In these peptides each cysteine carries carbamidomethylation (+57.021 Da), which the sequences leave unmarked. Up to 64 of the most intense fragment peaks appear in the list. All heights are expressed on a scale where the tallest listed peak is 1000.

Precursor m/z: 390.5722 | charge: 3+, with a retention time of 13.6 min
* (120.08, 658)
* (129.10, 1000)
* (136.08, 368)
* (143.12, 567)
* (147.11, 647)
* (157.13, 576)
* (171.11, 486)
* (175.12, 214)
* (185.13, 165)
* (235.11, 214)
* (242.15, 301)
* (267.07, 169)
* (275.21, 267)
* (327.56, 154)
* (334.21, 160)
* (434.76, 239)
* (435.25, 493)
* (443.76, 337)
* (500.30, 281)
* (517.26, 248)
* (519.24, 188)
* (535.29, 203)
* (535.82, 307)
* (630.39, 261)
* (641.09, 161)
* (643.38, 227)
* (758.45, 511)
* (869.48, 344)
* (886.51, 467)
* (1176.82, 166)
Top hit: VAIQQNQIKK, 0.99
Elemental formula: C51H92N16O15; Calculated monoisotopic mass: 1168.6928 Da; Precursor error: +1.7 ppm; Cleavages seen: 7 of 9; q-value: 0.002; Taxon: Caenorhabditis elegans; Observed mass: 1168.695 Da; Order taken from the database: N6-I8
Peak identities: 129.10 is y1-H2O | 143.12 is a2 | 147.11 is y1 | 157.13 is internal AI-CO | 171.11 is b2 | 185.13 is internal AI | 242.15 is internal IQ | 275.21 is y2 | 435.25 is y7-NH3++ | 443.76 is y7++ | 500.30 is y8++ | 535.82 is y9++ | 630.39 is y5 | 758.45 is y6 | 869.48 is y7-NH3 | 886.51 is y7

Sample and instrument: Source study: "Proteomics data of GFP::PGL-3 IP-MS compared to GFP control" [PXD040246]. Source organism: Caenorhabditis elegans. Experimental condition: material: embryos; treatment: heat stress (26 °C); extract: GFP-Trap immunoprecipitation. Digestion of the proteins employed trypsin. Acquisition: HCD on Orbitrap Exploris 480.